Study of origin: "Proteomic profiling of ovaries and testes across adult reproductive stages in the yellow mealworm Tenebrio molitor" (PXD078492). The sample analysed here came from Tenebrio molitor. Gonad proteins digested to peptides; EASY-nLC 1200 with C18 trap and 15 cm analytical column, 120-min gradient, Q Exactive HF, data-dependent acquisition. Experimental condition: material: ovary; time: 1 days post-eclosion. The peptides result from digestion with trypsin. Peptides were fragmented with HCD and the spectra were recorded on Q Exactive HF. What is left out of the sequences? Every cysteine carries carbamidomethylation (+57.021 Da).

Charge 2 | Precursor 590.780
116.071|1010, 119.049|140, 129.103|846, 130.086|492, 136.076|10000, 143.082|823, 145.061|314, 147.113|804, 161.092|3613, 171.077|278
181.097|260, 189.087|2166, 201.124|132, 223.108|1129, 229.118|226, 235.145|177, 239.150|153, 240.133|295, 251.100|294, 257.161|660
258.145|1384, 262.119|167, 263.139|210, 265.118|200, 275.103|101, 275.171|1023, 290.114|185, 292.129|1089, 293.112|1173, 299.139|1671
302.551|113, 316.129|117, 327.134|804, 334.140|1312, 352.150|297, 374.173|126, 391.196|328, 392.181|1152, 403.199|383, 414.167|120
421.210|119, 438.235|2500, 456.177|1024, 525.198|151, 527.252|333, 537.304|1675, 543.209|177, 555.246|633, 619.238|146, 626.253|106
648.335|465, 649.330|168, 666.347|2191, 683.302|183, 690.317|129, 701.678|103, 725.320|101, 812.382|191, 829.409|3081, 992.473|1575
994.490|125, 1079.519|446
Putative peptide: TSYYEVYQK
Confidence: 99%
PTMs: none
Chemical formula: C55H77N11O18
Explained intensity: 89%
Backbone bonds with an ion: 7 of 8
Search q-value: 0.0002
Measured neutral mass: 1179.545 Da
What each peak is: Imm-Y at 136.076, a2 at 161.092, y6 at 829.409, y3 at 438.235, y5 at 666.347, b2 at 189.087, y4 at 537.304, internal YY-CO at 299.139, y7 at 992.473, y2-NH3 at 258.145, b3-H2O at 334.140, internal YE at 293.112, internal YEV at 392.181, internal SY-CO at 223.108, internal YQ at 292.129, internal YYE at 456.177, y2 at 275.171, y1-H2O at 129.103, internal YY at 327.134, y1 at 147.113, y2-H2O at 257.161, internal YYEV at 555.246, y1-NH3 at 130.086, y5-H2O at 648.335, internal VYQ at 391.196, b3 at 352.150, internal SY at 251.100, b2-H2O at 171.077, internal EV at 229.118, internal VY at 263.139, internal YE-CO at 265.118, y6-NH3 at 812.382, internal SYYE at 543.209, internal VY-CO at 235.145, internal EV-CO at 201.124, internal YEV-H2O at 374.173, internal SYY at 414.167, y3-NH3 at 421.210, internal YE-H2O at 275.103, b6-H2O at 725.320